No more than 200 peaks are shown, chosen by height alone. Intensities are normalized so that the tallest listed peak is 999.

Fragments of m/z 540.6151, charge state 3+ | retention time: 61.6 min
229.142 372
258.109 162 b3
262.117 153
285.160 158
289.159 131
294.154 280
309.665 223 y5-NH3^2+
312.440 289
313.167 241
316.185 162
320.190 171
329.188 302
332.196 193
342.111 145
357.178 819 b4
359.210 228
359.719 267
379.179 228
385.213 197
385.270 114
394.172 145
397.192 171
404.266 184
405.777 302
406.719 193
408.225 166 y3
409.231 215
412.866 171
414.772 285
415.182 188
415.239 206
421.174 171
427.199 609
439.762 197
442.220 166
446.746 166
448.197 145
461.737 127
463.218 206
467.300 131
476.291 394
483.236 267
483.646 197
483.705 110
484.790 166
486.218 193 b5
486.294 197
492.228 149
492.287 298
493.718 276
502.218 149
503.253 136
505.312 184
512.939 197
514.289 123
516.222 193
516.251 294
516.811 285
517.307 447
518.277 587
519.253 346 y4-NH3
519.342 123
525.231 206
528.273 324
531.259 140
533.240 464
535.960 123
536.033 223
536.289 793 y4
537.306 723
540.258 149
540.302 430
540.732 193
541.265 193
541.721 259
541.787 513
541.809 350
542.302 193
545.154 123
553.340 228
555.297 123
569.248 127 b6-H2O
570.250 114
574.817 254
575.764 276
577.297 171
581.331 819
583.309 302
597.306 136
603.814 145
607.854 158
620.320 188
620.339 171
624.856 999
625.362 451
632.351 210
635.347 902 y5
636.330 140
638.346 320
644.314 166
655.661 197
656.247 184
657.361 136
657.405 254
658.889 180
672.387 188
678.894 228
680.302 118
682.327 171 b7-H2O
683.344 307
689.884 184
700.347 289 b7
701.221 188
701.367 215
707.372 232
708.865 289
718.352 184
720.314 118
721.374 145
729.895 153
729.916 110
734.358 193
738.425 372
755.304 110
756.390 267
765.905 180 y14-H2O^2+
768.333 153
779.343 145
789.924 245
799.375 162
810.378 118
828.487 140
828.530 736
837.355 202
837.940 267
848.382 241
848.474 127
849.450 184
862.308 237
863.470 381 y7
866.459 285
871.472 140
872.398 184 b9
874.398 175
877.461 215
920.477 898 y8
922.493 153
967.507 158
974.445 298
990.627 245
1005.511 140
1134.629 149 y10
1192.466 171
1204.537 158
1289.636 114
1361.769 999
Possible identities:
- AADVETLGDLVQFNK	secure
Matched intensity: 15%
Neutral mass: 1618.823 Da
Order not shown by the fragments: A1-D3, T6-L7, F13-K15

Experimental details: Proteolysis: trypsin. Acquisition was done on timsTOF Pro.